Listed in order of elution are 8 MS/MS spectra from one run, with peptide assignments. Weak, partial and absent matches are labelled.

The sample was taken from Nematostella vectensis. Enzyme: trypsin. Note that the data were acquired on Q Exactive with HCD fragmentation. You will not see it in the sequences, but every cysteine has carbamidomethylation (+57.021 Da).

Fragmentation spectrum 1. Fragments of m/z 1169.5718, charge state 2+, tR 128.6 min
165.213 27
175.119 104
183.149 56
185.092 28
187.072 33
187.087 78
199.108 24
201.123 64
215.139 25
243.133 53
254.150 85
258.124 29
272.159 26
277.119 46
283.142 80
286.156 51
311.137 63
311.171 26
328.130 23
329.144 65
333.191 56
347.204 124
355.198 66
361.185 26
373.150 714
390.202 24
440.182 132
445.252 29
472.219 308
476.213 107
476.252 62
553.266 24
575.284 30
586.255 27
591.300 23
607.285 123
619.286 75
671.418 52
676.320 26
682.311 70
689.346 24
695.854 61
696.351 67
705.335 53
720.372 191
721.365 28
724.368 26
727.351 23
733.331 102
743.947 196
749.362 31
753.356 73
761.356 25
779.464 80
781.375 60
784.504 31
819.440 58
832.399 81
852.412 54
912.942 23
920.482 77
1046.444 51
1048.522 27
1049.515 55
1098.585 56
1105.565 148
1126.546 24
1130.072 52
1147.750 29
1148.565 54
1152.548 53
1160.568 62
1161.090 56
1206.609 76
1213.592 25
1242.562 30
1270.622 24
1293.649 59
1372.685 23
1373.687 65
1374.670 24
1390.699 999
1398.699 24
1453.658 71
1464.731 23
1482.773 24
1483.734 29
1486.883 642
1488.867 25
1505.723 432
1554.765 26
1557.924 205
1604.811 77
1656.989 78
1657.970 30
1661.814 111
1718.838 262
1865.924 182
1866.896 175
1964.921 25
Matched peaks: 175.12 is y1, 185.09 is PS internal, 187.07 is b2, 201.12 is TV internal, 258.12 is AW internal, 286.16 is WV internal, 329.14 is GGVD internal, 347.20 is y3, 361.19 is VFGG internal, 373.15 is b3, 472.22 is b4, 476.25 is y4, 607.29 is y5, 619.29 is b5, 695.85 is y13++, 696.35 is y13++ isotope, 705.34 is a7, 720.37 is y6, 733.33 is b7, 819.44 is y7, 832.40 is b8, 920.48 is y8, 1105.57 is y10, 1206.61 is y11, 1293.65 is y12, 1372.69 is y13-H2O, 1373.69 is y13-H2O isotope, 1390.70 is y13, 1505.72 is y14, 1604.81 is y15, 1661.81 is y16, 1718.84 is y17, 1865.92 is y18
Candidate sequences:
- DAWVFGGVDPSTGQTVLMETAR with an M+1 precursor (90%)
Chemical formula: C102H157N27O34S

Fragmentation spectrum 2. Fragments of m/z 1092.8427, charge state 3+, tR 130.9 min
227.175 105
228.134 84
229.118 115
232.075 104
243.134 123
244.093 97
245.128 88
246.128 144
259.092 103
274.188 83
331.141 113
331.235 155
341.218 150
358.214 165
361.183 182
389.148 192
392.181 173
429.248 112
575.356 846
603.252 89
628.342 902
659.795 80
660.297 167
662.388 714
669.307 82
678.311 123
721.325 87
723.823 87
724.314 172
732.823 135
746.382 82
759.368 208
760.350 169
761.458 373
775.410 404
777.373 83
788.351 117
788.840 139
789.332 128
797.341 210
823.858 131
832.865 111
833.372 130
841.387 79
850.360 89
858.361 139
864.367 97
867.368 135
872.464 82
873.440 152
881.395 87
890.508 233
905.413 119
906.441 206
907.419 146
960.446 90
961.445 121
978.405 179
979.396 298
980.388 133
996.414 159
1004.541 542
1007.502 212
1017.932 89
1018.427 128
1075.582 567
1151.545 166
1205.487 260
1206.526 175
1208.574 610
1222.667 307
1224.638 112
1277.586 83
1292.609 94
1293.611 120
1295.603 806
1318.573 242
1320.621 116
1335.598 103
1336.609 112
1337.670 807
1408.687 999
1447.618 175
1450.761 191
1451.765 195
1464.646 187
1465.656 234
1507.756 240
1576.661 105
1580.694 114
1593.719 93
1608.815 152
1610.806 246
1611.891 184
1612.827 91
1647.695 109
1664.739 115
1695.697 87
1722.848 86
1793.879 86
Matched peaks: 229.12 is ID internal, 232.08 is AC internal, 243.13 is EL internal, 244.09 is QD internal, 245.13 is PF internal, 259.09 is EE internal, 331.14 is b3, 331.24 is y3, 358.21 is PFL internal, 389.15 is CID internal, 429.25 is PFLA internal, 575.36 is y5, 603.25 is b11-NH3++, 659.80 is b12-NH3++, 660.30 is b12-NH3++ isotope, 662.39 is y6, 669.31 is PELEEA internal, 723.82 is b13-H2O++, 724.31 is b13-NH3++, 732.82 is b13++, 761.46 is y7, 788.35 is b14-H2O++, 788.84 is b14-NH3++, 797.34 is b14++, 823.86 is b15-H2O++, 832.87 is b15++, 833.37 is b15++ isotope, 864.37 is b8-NH3, 881.40 is b8, 890.51 is y8, 961.45 is y17-H2O++, 978.41 is b9-H2O, 979.40 is b9-NH3, 996.41 is b9, 1004.54 is y9, 1017.93 is b18-H2O++, 1018.43 is b18-NH3++, 1075.58 is y10, 1205.49 is b11-NH3, 1222.67 is y11, 1318.57 is b12-NH3, 1335.60 is b12, 1336.61 is b12 isotope, 1337.67 is y12, 1447.62 is b13-NH3, 1450.76 is y13, 1451.77 is y13 isotope, 1464.65 is b13, 1465.66 is b13 isotope, 1576.66 is b14-NH3, 1610.81 is y14, 1647.70 is b15-NH3, 1664.74 is b15
Candidate sequences:
- QAMQDAVHDPELEEACIDFANEVSPFLAK with an M+2 precursor (99%)
Chemical formula: C142H216N36O49S2

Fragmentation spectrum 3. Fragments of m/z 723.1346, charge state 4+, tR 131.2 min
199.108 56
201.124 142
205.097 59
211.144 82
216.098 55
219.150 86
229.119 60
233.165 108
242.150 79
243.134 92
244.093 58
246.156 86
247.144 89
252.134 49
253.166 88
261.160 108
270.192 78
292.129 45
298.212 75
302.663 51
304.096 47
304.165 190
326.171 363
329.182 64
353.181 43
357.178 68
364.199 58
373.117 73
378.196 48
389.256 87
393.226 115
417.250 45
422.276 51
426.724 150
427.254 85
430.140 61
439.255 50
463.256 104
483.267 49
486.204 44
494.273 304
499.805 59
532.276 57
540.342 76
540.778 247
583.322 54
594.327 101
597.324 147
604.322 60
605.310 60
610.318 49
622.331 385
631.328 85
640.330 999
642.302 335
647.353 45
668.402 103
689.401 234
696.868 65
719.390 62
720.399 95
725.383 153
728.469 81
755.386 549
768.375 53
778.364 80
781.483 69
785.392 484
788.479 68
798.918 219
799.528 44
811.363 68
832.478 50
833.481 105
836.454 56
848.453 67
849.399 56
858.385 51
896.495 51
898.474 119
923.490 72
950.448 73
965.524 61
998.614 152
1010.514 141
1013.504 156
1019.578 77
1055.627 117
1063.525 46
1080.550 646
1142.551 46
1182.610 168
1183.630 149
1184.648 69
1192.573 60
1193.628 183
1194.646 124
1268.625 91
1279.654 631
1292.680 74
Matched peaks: 199.11 is PT internal, 201.12 is SL internal, 205.10 is FG internal, 211.14 is LP internal, 219.15 is VF-CO internal, 229.12 is DL internal, 243.13 is LE internal, 247.14 is VF internal, 253.17 is b2-NH3, 270.19 is b2, 304.17 is VFG internal, 326.17 is DLP internal, 353.18 is y6-H2O++, 357.18 is PTAS internal, 373.12 is PCD internal, 378.20 is b6++, 417.25 is IVFG internal, 422.28 is y3, 426.72 is b7++, 439.26 is DLPL internal, 483.27 is b8++, 486.20 is PCDL internal, 540.78 is b9++, 594.33 is y5, 597.32 is b10++, 631.33 is y12-H2O++, 640.33 is y12++, 642.30 is b5, 696.87 is y13++, 725.38 is y14++, 755.39 is b6, 798.92 is y15++, 836.45 is y7, 848.45 is y16++, 923.49 is y8, 965.52 is b8, 1010.51 is y9, 1063.53 is b9-NH3, 1080.55 is b9, 1182.61 is y11, 1193.63 is b10, 1279.65 is y12
Candidate sequences:
- LRPCDLPLDIVFGIPTASSLEGDFKK with an M+1 precursor (99%)
Chemical formula: C131H210N32O39S

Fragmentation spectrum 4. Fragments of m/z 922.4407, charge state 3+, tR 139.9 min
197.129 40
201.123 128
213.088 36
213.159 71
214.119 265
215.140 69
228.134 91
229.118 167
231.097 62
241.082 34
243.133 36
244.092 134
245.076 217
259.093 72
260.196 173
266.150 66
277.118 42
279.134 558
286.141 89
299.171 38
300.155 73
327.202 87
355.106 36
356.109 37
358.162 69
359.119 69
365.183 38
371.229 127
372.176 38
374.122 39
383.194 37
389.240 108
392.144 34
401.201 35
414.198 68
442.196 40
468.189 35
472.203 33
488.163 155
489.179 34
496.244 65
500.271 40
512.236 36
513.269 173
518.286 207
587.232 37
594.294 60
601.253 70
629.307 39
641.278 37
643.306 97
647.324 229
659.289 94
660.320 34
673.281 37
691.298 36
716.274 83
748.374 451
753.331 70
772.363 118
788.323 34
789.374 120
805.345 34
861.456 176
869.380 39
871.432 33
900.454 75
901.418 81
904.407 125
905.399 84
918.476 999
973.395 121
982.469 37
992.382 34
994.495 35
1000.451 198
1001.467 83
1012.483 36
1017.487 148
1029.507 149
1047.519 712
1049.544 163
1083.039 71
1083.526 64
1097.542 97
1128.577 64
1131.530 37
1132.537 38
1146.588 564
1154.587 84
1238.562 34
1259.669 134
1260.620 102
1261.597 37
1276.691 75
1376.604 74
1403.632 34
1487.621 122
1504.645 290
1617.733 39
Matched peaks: 197.13 is LT-H2O internal, 201.12 is DI-CO internal, 213.09 is TE-H2O internal, 213.16 is IV internal, 214.12 is b2, 215.14 is LT internal, 228.13 is NL internal, 229.12 is DI internal, 231.10 is TE internal, 241.08 is EE-H2O internal, 243.13 is EI internal, 244.09 is NE internal, 245.08 is ED internal, 259.09 is EE internal, 260.20 is y2, 277.12 is EF internal, 286.14 is VEG internal, 300.16 is LGE internal, 327.20 is b3, 356.11 is EDE-H2O internal, 358.16 is EDI internal, 359.12 is NED internal, 371.23 is y3-H2O, 372.18 is EEL internal, 374.12 is EDE internal, 389.24 is y3, 392.14 is FED internal, 401.20 is EGLT internal, 414.20 is NLGE internal, 472.20 is EDIN internal, 488.16 is NEDE internal, 489.18 is TEEE internal, 496.24 is b5-NH3, 500.27 is y4-H2O, 513.27 is b5, 518.29 is y4, 629.31 is y5-H2O, 643.31 is b6-NH3, 647.32 is y5, 748.37 is y6, 789.37 is b7, 861.46 is y7, 904.41 is b8, 918.48 is y8, 1017.49 is b9, 1029.51 is y9-H2O, 1047.52 is y9, 1128.58 is y10-H2O, 1131.53 is b10, 1132.54 is b10 isotope, 1146.59 is y10, 1259.67 is y11, 1487.62 is b13-NH3, 1504.65 is b13, 1617.73 is b14
Candidate sequences:
- VNLGEFEDINEDEIVEGLTEEELK with an M+2 precursor (98%)
Chemical formula: C119H187N27O48

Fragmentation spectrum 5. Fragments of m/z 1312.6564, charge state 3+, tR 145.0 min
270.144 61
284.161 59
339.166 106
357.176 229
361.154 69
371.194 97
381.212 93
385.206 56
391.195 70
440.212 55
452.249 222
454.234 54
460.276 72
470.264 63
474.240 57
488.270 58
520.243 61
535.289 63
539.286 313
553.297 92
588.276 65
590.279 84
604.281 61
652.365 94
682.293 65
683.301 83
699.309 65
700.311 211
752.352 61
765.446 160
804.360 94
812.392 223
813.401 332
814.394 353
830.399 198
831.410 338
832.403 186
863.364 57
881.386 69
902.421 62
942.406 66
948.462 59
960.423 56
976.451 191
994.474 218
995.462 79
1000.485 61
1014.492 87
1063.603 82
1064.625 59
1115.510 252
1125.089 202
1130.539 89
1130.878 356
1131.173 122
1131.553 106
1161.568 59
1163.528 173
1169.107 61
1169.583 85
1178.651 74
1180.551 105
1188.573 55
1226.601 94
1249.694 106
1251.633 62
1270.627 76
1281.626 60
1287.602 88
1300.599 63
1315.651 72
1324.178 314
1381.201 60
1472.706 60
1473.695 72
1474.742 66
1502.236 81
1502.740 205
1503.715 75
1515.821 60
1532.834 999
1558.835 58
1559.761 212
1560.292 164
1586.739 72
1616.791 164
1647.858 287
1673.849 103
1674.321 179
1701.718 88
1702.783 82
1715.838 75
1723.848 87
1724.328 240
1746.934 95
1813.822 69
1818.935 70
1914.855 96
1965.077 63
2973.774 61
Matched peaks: 270.14 is y5++, 284.16 is PSV internal, 357.18 is b4-H2O, 381.21 is y3, 440.21 is QPVD internal, 452.25 is y4, 460.28 is a5, 470.26 is b5-H2O, 488.27 is b5, 539.29 is y5, 652.37 is y6, 765.45 is y7, 976.45 is b19-H2O++, 1063.60 is y10, 1125.09 is y21++, 1178.65 is y11, 1249.69 is y12, 1287.60 is b13, 1315.65 is y25-NH3++, 1324.18 is y25++, 1502.24 is y29++, 1502.74 is y29++ isotope, 1515.82 is y15-NH3, 1532.83 is y15, 1616.79 is y31++, 1647.86 is y16, 1723.85 is y33++, 1746.93 is y17
Candidate sequences:
- VSTSITLDNGGNQPVDSFHFAVDPSVADNLALLSASFK with an M+2 precursor (70%)
- VSTSITLDN[+0.9840]GGNQPVDSFHFAVDPSVADNLALLSASFK with an M+1 precursor (10%)
- VSTSITLDNGGN[+0.9840]QPVDSFHFAVDPSVADNLALLSASFK with an M+1 precursor (5%)

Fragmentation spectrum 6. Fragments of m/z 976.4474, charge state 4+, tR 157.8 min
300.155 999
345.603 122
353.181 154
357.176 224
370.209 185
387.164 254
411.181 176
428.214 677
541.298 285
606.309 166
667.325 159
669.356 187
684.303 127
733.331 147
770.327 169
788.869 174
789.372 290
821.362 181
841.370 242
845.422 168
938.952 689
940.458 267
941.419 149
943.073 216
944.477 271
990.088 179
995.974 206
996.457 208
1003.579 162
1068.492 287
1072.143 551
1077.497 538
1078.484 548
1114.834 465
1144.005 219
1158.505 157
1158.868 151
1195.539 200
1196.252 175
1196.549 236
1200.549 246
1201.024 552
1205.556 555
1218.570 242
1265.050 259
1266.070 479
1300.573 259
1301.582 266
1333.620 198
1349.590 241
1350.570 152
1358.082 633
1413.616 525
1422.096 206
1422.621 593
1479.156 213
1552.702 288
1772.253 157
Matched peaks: 300.16 is b3, 357.18 is LNE internal, 370.21 is QLQ internal, 411.18 is b4-NH3, 428.21 is b4, 541.30 is b5, 667.33 is y11++, 669.36 is b6, 770.33 is y6, 788.87 is y13++, 789.37 is y13++ isotope, 841.37 is y7, 845.42 is y14++, 944.48 is b8, 995.97 is y16++, 1068.49 is y9, 1077.50 is y17++, 1200.55 is y19++, 1205.56 is y10, 1265.05 is y20++, 1300.57 is y21++, 1349.59 is y22-NH3++, 1358.08 is y22++, 1413.62 is y23-H2O++, 1422.62 is y23++, 1479.16 is y24++, 1552.70 is y25++
Candidate sequences:
- DALQLQQFIQ[+0.9840]DAEDMYDWLNEKHQVASEESYR with an M+2 precursor (70%)
- DALQLQQFIQDAEDMYDWLNEKHQVASEESYR with an M+3 precursor (15%)

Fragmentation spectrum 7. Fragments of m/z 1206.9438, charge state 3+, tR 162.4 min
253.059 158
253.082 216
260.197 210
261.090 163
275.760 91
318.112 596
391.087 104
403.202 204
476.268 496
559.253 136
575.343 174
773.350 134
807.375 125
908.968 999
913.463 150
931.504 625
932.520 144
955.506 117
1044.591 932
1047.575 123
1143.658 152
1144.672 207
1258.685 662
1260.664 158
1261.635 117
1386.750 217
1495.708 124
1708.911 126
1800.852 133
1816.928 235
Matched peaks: 260.20 is y2, 261.09 is b2, 318.11 is MEG internal, 476.27 is y4, 575.34 is y5, 908.97 is y16++, 931.50 is y8, 1044.59 is y9, 1143.66 is y10, 1258.69 is y11, 1386.75 is y12, 1816.93 is y16
Candidate sequences:
- MQ[+0.9840]FLGYHLNIAEVGARMEGLQDVIQDIVSEIK with an M+1 precursor (80%)
- MQFLGYHLN[+0.9840]IAEVGARMEGLQDVIQDIVSEIK with an M+1 precursor (5%)

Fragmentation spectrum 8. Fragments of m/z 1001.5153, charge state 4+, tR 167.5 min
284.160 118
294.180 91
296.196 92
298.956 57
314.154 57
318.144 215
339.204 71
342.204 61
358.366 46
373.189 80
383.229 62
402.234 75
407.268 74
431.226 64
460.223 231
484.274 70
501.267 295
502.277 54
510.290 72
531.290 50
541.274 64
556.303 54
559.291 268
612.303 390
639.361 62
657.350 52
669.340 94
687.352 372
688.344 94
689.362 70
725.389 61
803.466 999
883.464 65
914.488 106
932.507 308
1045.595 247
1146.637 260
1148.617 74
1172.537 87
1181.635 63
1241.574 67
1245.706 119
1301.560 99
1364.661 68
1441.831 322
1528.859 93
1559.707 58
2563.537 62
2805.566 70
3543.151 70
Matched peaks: 284.16 is VSP internal, 294.18 is y2, 296.20 is PVV internal, 314.15 is b3-H2O, 342.20 is DII internal, 383.23 is VSPV internal, 402.23 is y7++, 407.27 is y3, 460.22 is b4, 510.29 is PADII internal, 541.27 is b5-H2O, 559.29 is b5, 669.34 is b6-H2O, 687.35 is b6, 803.47 is y7, 883.46 is b8, 914.49 is y8-H2O, 932.51 is y8, 1045.60 is y9, 1146.64 is y10, 1241.57 is b11, 1245.71 is y11, 1441.83 is y13, 1528.86 is y14
Candidate sequences:
- MSLQVQPVDENFNNLEEWVTVSPVVTLEPADIIFK with an M+2 precursor (85%)
Chemical formula: C182H282N42O57S